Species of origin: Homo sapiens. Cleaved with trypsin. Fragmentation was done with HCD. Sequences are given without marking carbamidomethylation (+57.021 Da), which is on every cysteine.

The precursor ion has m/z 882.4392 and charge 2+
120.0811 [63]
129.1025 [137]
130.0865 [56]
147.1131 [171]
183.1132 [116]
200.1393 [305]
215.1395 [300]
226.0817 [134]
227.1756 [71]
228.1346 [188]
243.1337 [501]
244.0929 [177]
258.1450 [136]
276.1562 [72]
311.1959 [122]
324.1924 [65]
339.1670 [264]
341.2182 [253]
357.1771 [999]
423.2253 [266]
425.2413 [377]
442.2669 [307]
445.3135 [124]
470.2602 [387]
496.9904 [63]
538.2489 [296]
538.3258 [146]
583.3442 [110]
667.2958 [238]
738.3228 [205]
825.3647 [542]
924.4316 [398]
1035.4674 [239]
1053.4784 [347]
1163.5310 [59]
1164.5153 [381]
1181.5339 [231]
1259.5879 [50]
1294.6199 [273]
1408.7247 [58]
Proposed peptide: LENLLQQ[Deamidated]VSAEDFEK - 98%
Mass error: +0.8 ppm
Explained intensity: 88%
Bond coverage: 13 of 14
Species: Homo sapiens
Fragment matches:
- 120.0811: immonium F
- 129.1025: y1-H2O+
- 130.0865: y1-NH3+
- 147.1131: y1+
- 200.1393: int NL-CO
- 215.1395: a2+
- 226.0817: int EN-H2O
- 227.1756: int LL
- 228.1346: int NL
- 243.1337: b2+
- 244.0929: int EN
- 258.1450: y2-H2O+
- 276.1562: y2+
- 339.1670: b3-H2O+
- 341.2182: int NLL
- 357.1771: b3+
- 423.2253: y3+
- 442.2669: a4+
- 470.2602: b4+
- 538.2489: y4+
- 583.3442: b5+
- 667.2958: y5+
- 738.3228: y6+
- 825.3647: y7+
- 924.4316: y8+
- 1035.4674: y9-H2O+
- 1053.4784: y9+
- 1163.5310: y10-H2O+
- 1164.5153: y10-NH3+
- 1181.5339: y10+
- 1294.6199: y11+